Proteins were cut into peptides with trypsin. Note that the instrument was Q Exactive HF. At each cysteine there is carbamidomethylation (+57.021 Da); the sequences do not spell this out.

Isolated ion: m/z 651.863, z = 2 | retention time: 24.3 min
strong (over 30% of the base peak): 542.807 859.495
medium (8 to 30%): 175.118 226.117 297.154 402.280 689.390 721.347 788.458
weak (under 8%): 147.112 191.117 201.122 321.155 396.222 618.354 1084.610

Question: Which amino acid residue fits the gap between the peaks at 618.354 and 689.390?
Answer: Observed difference: 71.036. Matching residue: alanine (A). Residue mass: 71.037.

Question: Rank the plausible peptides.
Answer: {"FAPQAVATDVRK": "firm, 99%"}

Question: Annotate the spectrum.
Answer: 147.112 y1 +K, 402.280 y3 +VR, 618.354 y5 +TD, 689.390 y6 +A, 788.458 y7 +V, 859.495 y8 +A, 1084.610 y10 +PQ, 542.807 y10++, 191.117 a2, 226.117 PQ internal, 297.154 APQ internal, 396.222 PQAV internal

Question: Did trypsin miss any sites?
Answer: The chain stayed uncut after R11, which makes 1.